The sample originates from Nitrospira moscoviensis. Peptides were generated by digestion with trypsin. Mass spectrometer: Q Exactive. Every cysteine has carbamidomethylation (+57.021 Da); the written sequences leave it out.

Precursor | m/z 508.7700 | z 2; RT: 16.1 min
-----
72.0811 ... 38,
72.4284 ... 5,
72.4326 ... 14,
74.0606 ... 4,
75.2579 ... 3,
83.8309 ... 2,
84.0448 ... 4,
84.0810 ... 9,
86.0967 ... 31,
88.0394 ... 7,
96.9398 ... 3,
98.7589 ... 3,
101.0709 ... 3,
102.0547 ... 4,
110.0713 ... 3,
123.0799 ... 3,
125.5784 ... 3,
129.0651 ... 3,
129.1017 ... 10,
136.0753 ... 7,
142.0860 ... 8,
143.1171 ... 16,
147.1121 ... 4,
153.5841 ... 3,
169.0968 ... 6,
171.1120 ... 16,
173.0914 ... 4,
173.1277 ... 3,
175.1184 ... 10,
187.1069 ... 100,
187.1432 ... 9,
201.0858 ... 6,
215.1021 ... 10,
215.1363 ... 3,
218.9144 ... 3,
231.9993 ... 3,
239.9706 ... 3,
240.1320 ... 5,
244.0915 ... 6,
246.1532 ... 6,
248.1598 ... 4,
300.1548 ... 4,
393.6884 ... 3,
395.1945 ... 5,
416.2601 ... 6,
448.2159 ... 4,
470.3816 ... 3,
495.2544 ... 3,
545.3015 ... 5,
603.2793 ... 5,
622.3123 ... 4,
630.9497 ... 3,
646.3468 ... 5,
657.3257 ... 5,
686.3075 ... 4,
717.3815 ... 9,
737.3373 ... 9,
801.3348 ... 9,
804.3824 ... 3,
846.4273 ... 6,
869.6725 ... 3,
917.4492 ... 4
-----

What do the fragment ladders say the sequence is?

At charge 2+, a precursor m/z of 508.7700 gives a neutral mass of 1015.525 Da.

y ladder, starting at 19.018 for water plus a proton, read from the C-terminus:
y1 175.1184: +156.1006 = R
y2 246.1532: +71.0348 = A
y4 416.2601: +170.1069 = a gap that could be A + V, or G + L/I
y5 545.3015: +129.0414 = E
y6 646.3468: +101.0453 = T
y7 717.3815: +71.0347 = A
y8 846.4273: +129.0458 = E
From the end of the y ladder to the whole peptide (MH+): 170.11 = a gap that could be A + V, or G + L/I

Series: b; read from: N-terminus; start: a proton (1.007):
b2 171.1120: +170.1047 = a gap that could be A + V, or G + L/I
b3 300.1548: +129.0428 = E

Putting the steps together: <170.1047>EATE<170.1069>AR. This is not a full sequence.

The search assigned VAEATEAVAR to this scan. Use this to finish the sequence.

170.1047 = VA (calculated 170.106)
170.1069 = AV (calculated 170.106)
Peptide mass: 1015.530 Da (calculated).

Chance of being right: 99%
What each peak is: 175.12 (y_1) | 246.15 (y_2) | 416.26 (y_4) | 545.30 (y_5) | 646.35 (y_6) | 717.38 (y_7) | 846.43 (y_8) | 171.11 (b_2) | 300.15 (b_3) | 143.12 (a_2) | 72.08 (immonium V) | 74.06 (immonium T) | 84.04 (immonium E-18) | 102.05 (immonium E)